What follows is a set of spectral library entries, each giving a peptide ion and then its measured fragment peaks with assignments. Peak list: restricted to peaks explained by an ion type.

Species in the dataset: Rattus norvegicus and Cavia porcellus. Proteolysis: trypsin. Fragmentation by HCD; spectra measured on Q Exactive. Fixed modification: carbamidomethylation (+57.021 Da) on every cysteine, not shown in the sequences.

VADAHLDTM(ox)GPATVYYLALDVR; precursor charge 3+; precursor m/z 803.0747
171.1137 27 b2
175.1198 93 y1
226.1195 29 internal GPA
258.1458 21 a3
274.1884 100 y2
286.1410 64 b3
502.3044 25 y4
573.3402 24 y5
607.3251 23 b6
686.4284 29 y6
722.3472 20 b7
805.3970 21 b8-H2O
849.4906 44 y7
1012.5563 59 y8
1027.4470 31 b10
Probability: 0.99

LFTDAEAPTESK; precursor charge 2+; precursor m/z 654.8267
102.0558 19 imm(E)
120.0814 100 imm(F)
129.1029 88 y1-H2O
130.0871 35 y1-NH3
147.1135 46 y1
233.1659 38 a2
234.1462 15 y2
261.1611 9 b2
328.1522 7 internal PTE
561.2906 27 y5
632.3278 14 y6
832.4069 8 y8
Probability: 0.99

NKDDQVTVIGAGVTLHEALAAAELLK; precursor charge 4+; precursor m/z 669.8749
201.0878 20 internal EA
201.1241 25 internal VT
226.1192 18 b2-NH3
243.1452 15 b2
260.1977 43 y2
267.1097 17 internal HE
358.1729 14 b3
359.1205 19 internal DDQ
373.2820 27 y3
392.1866 48 b7-H2O++
401.1913 24 b7++
441.7208 15 b8-H2O++
473.2014 23 b4
502.3277 18 y4
573.3676 20 y5
583.3345 35 y11++
584.2355 32 b5-NH3
593.3060 16 b17+++
601.2595 76 b5
644.4007 33 y6
700.3278 54 b6
715.4393 38 y7
783.3657 100 b7-H2O
801.3757 59 b7
828.5262 26 y8
832.4758 54 y17++
882.4312 20 b8-H2O
889.0195 14 y18++
899.5610 50 y9
1028.6034 64 y10
1165.6602 69 y11
1278.7402 18 y12
1379.7993 19 y13
Probability: 0.99

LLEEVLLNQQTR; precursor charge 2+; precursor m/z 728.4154
101.0716 32 imm(Q)
102.0556 30 imm(E)
158.0930 18 y1-NH3
175.1196 77 y1
199.1812 100 a2
227.1763 59 b2
340.1518 14 internal EEV-H2O
356.2231 13 b3
358.1626 20 internal EEV
372.1797 19 internal LEE
485.2620 14 b4
532.2867 14 y4
646.3290 44 y5
759.4141 51 y6
872.4985 50 y7
971.5679 19 y8
1100.6111 12 y9
Probability: 0.99